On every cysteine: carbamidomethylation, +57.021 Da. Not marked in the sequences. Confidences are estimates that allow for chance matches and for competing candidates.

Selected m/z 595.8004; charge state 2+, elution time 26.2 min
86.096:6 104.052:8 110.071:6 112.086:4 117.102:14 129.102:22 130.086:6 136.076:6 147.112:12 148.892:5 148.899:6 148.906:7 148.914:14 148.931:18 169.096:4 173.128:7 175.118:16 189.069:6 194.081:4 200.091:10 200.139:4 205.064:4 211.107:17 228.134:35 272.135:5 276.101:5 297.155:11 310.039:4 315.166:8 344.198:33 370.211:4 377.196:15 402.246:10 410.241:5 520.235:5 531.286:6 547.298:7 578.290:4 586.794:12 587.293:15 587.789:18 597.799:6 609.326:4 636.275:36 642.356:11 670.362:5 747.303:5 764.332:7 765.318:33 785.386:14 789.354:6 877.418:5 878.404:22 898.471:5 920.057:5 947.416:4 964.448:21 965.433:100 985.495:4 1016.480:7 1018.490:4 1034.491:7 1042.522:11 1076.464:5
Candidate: MGSIDRELGGR
How sure: 0.99
Calculated monoisotopic mass: 1189.5874 Da
Matched intensity: 31%
Stretches of unproven order: M1-G2, I4-D5, L8-G10
Explained peaks: 86.096: L/I immonium; 104.052: M immonium; 112.086: R-NH3 immonium; 175.118: y1; 189.069: b2; 228.134: internal LGG; 272.135: y3-NH3; 276.101: b3; 344.198: y6 2+; 402.246: y4; 531.286: y5; 586.794: p-H2O 2+; 587.293: p-H2O 2+ M+1; 587.789: p-H2O 2+ M+2; 670.362: y6-NH3; 785.386: y7-NH3; 789.354: b7; 898.471: y8-NH3; 985.495: y9-NH3; 1016.480: b10; 1042.522: y10-NH3

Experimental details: Sample species: Prevotella intermedia ATCC 25611 = DSM 20706. Sample conditions: strain: ATCC 25611. Digestion was done with trypsin. The experiment used Orbitrap Fusion Lumos as its mass spectrometer.